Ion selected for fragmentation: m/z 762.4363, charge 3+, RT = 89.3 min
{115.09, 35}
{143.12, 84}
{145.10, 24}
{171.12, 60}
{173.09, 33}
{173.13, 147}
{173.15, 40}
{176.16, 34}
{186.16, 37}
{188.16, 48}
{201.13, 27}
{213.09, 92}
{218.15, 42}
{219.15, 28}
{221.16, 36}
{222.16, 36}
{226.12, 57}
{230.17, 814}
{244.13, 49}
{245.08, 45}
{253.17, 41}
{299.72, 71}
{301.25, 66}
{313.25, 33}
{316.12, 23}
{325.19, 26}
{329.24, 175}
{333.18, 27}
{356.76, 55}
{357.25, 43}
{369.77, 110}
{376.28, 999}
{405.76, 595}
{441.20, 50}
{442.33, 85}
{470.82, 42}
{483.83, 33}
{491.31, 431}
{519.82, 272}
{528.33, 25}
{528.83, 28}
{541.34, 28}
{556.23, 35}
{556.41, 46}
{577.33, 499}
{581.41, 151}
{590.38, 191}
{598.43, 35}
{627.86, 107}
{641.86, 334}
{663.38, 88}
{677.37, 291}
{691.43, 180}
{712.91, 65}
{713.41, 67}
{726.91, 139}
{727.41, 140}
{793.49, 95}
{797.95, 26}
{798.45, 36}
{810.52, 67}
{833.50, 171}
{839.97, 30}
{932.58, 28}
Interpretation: [TMT6plex]-VIRPDLDDEAVAATVDK[TMT6plex], probability 99%
Molecular formula: C94[13C]8H171N23[15N]2O33
Calculated mass: 2284.2680 Da
Matched intensity: 84%
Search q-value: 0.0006
Source protein: Small ribosomal subunit protein bS6 (rpsF, B8G0J4)
Residues: 9-25
Protein's organism: Desulfitobacterium hafniense
Observed mass: 2284.287 Da
Specificity: one end was not made by the enzyme
What each peak is:
{115.09, 35} = ?
{143.12, 84} = internal AV-CO
{145.10, 24} = internal AT-CO
{171.12, 60} = internal AV
{173.09, 33} = internal AT
{173.13, 147} = internal TV-CO
{173.15, 40} = ?
{176.16, 34} = ?
{186.16, 37} = ?
{188.16, 48} = ?
{201.13, 27} = internal TV
{213.09, 92} = internal PD
{218.15, 42} = ?
{219.15, 28} = ?
{221.16, 36} = ?
{222.16, 36} = ?
{226.12, 57} = internal AAT-H2O
{230.17, 814} = whole tag
{244.13, 49} = internal AAT
{245.08, 45} = internal DE
{253.17, 41} = ?
{299.72, 71} = b_3(2+)
{301.25, 66} = a_1
{313.25, 33} = ?
{316.12, 23} = internal DEA
{325.19, 26} = ?
{329.24, 175} = b_1
{333.18, 27} = ?
{356.76, 55} = ?
{357.25, 43} = ?
{369.77, 110} = ?
{376.28, 999} = y_1
{405.76, 595} = b_5(2+)
{441.20, 50} = internal PDLD
{442.33, 85} = b_2
{470.82, 42} = ?
{483.83, 33} = ?
{491.31, 431} = y_2
{519.82, 272} = b_7(2+)
{528.33, 25} = ?
{528.83, 28} = ?
{541.34, 28} = ?
{556.23, 35} = internal PDLDD
{556.41, 46} = ?
{577.33, 499} = b_8(2+)
{581.41, 151} = b_3-NH3
{590.38, 191} = y_3
{598.43, 35} = b_3
{627.86, 107} = ?
{641.86, 334} = b_9(2+)
{663.38, 88} = ?
{677.37, 291} = b_10(2+)
{691.43, 180} = y_4
{712.91, 65} = ?
{713.41, 67} = ?
{726.91, 139} = b_11(2+)
{727.41, 140} = b_11(2+) M+1
{793.49, 95} = b_5-NH3
{797.95, 26} = b_13(2+)
{798.45, 36} = b_13(2+) M+1
{810.52, 67} = b_5
{833.50, 171} = y_6
{839.97, 30} = ?
{932.58, 28} = y_7

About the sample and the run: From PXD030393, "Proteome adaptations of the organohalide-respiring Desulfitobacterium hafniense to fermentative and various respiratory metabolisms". Biological source: Desulfitobacterium hafniense DCB-2. Conditions of this sample: strain: DCB-2; material: cells; extract: OFF-Gel peptide fraction; fraction: 01. Protein cleavage by trypsin. Precursors were fragmented using HCD; instrument: Orbitrap Fusion Lumos.